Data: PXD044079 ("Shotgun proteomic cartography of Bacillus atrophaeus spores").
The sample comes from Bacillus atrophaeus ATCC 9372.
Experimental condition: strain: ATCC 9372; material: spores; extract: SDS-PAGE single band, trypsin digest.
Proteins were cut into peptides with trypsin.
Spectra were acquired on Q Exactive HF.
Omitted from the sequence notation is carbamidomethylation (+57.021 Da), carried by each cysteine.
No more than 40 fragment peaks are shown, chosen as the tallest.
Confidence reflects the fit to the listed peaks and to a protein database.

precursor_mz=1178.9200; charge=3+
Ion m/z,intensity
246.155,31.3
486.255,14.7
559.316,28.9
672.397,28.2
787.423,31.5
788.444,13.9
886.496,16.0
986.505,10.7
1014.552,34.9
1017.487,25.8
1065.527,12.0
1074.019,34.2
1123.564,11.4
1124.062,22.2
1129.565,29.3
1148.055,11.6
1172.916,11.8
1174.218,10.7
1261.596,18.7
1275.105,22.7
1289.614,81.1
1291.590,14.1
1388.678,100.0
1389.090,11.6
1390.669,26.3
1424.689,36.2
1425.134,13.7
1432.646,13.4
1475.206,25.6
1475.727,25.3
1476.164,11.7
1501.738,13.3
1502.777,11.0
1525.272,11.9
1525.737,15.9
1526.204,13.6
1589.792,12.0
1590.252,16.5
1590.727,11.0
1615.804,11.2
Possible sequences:
1. IDKETTANIGRFEGGTQTNIVCDQVDILAEAR, probability 90%
Chemical formula: C148H244N44O54S; Explained intensity: 69%; Backbone bonds with an ion: 15 of 31; From protein: Deacylase (BATR1942_10265, A0ABM5LYL4); Protein positions: 218-249; Precursor neutral mass: 3533.738 Da; Residues whose order the peaks leave open: I1-E4, T5-I9, G10-E13, T16-T18, L28-E30, A31-R32
Peak identities:
246.155	y2+
486.255	b4+
559.316	y5+
672.397	y6+
787.423	y7+
886.496	y8+
986.505	b9+
1014.552	y9+
1017.487	b19++
1065.527	b20-NH3++
1074.019	b20++
1123.564	b21++
1124.062	b21++ 13C
1129.565	y10+
1172.916	prec-H2O+++
1275.105	y23++
1289.614	y11+
1388.678	y12+
1475.727	b13+
1501.738	y13+
1525.272	y28++
1589.792	b15+
1615.804	y14+